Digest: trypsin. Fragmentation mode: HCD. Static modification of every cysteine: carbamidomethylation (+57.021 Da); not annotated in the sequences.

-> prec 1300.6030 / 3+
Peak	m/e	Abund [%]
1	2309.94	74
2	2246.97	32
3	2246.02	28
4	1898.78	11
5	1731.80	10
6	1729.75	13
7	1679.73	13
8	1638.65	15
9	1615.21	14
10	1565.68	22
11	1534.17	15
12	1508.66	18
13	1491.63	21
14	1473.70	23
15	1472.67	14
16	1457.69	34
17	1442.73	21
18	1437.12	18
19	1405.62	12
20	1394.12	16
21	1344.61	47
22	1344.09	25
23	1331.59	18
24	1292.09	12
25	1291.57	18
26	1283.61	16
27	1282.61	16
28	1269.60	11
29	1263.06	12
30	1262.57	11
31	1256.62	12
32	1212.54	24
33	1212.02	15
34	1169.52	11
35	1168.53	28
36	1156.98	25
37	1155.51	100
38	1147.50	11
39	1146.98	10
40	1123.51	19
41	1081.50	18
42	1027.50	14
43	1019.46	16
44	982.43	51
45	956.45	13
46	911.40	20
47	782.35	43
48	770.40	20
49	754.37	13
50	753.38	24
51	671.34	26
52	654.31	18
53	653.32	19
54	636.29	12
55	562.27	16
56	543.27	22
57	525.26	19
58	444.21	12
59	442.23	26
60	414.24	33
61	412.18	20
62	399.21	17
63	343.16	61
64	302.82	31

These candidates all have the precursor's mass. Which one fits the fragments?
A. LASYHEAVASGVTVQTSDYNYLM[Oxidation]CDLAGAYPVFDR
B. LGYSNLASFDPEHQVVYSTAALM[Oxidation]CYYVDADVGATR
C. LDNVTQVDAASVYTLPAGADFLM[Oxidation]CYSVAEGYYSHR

Best fit: C
Match counts for b and y ions: 0 for A, 0 for B and 25 for C.

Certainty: confident, 99%
Peak labels: b3 = 343.16 | y3 = 399.21 | int PAGAD = 412.18 | a4 = 414.24 | b4 = 442.23 | int TQVD = 444.21 | b5-18 = 525.26 | b5 = 543.27 | y4 = 562.27 | b6-18 = 653.32 | b6-17 = 654.31 | b6 = 671.34 | b7-17 = 753.38 | b7 = 770.40 | y6 = 782.35 | y7 = 911.40 | b9 = 956.45 | y8 = 982.43 | b10 = 1027.50 | y9 = 1081.50 | y20-17^2 = 1146.98 | y20^2 = 1155.51 | y10 = 1168.53 | y21^2 = 1212.02 | y22^2 = 1262.57 | y11 = 1331.59 | y23^2 = 1344.09 | y25^2 = 1437.12 | y26^2 = 1472.67 | y12 = 1491.63 | y28^2 = 1565.68 | y29^2 = 1615.21 | y13 = 1638.65 | y31^2 = 1729.75 | y15 = 1898.78 | y20 = 2309.94